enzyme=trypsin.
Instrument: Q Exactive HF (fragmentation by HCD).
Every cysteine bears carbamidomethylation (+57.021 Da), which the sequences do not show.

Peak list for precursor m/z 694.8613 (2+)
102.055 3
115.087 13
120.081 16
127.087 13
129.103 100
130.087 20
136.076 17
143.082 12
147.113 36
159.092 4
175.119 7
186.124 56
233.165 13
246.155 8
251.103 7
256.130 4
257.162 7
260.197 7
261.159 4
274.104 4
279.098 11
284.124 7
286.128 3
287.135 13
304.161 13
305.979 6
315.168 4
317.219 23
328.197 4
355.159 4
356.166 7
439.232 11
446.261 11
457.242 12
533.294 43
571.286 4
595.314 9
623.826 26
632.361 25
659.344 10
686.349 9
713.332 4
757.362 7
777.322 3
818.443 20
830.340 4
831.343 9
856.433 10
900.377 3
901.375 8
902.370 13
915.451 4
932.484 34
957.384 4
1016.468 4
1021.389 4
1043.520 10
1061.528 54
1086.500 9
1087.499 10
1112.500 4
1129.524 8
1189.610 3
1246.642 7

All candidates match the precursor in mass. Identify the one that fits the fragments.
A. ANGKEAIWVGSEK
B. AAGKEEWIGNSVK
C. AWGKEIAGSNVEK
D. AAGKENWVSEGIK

D (AAGKENWVSEGIK). b and y ions that find a matching peak: 4 for A, 11 for B, 2 for C and 21 for D.

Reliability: 99%
Assigned peaks: 102.06 immonium E, 115.09 a2, 129.10 y1-H2O, 130.09 y1-NH3, 143.08 b2, 147.11 y1, 159.09 immonium W, 186.12 int GK, 257.16 int AGK, 260.20 y2, 274.10 int SEG, 315.17 int GKE, 317.22 y3, 328.20 b4, 439.23 b5-H2O, 446.26 y4, 457.24 b5, 533.29 y5, 571.29 b6, 595.31 y10(2+), 623.83 y11(2+), 632.36 y6, 659.34 y12(2+), 686.35 p-NH3(2+), 757.36 b7, 818.44 y7, 856.43 b8, 915.45 y8-NH3, 932.48 y8, 1043.52 y9-H2O, 1061.53 y9, 1112.50 b11-NH3, 1129.52 b11, 1189.61 y10, 1246.64 y11